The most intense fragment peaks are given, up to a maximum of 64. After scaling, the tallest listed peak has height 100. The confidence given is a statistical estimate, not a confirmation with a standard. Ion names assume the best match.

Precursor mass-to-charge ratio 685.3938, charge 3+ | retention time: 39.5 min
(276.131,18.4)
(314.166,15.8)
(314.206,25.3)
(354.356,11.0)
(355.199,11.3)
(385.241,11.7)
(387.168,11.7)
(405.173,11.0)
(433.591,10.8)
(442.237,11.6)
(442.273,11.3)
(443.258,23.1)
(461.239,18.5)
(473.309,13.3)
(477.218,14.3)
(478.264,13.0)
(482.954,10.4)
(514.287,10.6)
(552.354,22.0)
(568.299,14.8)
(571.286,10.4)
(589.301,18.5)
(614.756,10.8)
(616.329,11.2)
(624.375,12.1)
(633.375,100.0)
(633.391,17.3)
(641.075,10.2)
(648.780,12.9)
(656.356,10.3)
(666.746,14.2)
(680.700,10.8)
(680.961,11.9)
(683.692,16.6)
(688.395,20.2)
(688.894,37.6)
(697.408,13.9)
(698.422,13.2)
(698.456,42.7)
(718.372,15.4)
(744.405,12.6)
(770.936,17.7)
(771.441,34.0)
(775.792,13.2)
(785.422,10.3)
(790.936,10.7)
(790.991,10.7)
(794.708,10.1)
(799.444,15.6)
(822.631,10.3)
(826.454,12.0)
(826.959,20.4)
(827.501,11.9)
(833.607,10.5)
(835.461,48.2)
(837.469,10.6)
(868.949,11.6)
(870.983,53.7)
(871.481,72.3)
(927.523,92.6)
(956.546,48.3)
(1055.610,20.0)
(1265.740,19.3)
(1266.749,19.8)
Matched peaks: 473.309 is y4, 698.456 is y6 +PK, 827.501 is y7 +E, 956.546 is y8 +E, 1055.610 is y9 +V, 1265.740 is y11 +PL, 633.375 is y11²⁺, 697.408 is y12²⁺ +Q, 770.936 is y13²⁺ +F, 835.461 is y14²⁺ +E, 870.983 is y15²⁺ +A, 927.523 is y16²⁺ +L, 314.206 is b3 +TVL, 385.241 is b4 +A, 514.287 is b5 +E, 624.375 is y11-H2O²⁺, 688.395 is y12-H2O²⁺, 688.894 is y12-NH3²⁺, 826.454 is y14-H2O²⁺, 826.959 is y14-NH3²⁺, 355.199 is EPK internal, 461.239 is LAEF internal, 552.354 is PKNLV internal, 568.299 is PLVEE internal, 871.481 is y15²⁺+i, 1266.749 is y11+i
Assignment: TVLAEFQPLVEEPKNLVK
Assignment confidence: very high
Modifications: none
Precursor mass error: +6.6 ppm
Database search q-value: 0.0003
Protein match: Albumin (Alb, P07724)
Protein positions: 396-413
Species: Mus musculus
Order not shown by the fragments: T1-V2, P8-L9, P13-K14, N15-K18

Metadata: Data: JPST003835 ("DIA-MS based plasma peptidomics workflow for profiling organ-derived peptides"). Sample species: Mus musculus. Undigested sample; no protease applied. The measurements were made on timsTOF HT.